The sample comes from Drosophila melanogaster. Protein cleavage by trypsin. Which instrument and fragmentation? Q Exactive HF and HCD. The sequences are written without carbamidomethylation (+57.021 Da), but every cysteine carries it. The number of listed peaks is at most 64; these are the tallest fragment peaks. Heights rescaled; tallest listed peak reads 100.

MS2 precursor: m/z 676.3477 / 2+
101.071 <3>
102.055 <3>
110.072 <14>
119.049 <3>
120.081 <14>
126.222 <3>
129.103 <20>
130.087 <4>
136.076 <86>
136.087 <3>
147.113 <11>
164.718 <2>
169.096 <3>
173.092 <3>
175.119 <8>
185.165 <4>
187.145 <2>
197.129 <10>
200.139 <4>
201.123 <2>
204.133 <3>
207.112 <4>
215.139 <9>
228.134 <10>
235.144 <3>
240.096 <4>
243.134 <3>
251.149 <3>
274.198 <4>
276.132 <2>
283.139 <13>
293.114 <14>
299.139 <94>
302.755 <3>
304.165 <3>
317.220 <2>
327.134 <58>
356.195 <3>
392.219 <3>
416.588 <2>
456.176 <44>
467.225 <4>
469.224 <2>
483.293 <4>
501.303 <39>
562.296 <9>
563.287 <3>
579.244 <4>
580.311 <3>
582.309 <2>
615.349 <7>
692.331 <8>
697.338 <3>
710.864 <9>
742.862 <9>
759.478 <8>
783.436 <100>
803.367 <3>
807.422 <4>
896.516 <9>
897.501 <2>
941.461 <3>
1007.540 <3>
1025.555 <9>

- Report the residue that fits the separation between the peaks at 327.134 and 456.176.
  The distance between the peaks is 129.042, which fits the residue mass of glutamate (E), 129.043.

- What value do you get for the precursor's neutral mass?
  Mass (neutral) 1350.681 Da, computed as (m/z − 1.00728) × 2.

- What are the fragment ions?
    147.113 y(1)
  204.133 y(2)
  317.220 y(3)
  501.303 y(5)
  615.349 y(6)
  783.436 y(8)
  392.219 y(8)++
  896.516 y(9)
  1025.555 y(10)
  327.134 b(2)
  456.176 b(3)
  129.103 y(1)-H2O
  130.087 y(1)-NH3
  483.293 y(5)-H2O
  1007.540 y(10)-H2O
  299.139 a(2)
  169.096 int PA
  201.123 int SI
  215.139 int EI-CO
  243.134 int EI
  283.139 int PAN
  293.114 int YE
  467.225 int PANPS
  580.311 int PANPSI
  102.055 imm(E)
  136.076 imm(Y)

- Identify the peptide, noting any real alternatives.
  YYEIPANPSIGK
Probability correct: 99%

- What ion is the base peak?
  You are looking at y(8) at m/z 783.436, which corresponds to the last 8 residues (PANPSIGK), charge 1+.

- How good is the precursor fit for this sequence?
  Theoretical m/z = 676.3483, thus error = -0.8 ppm.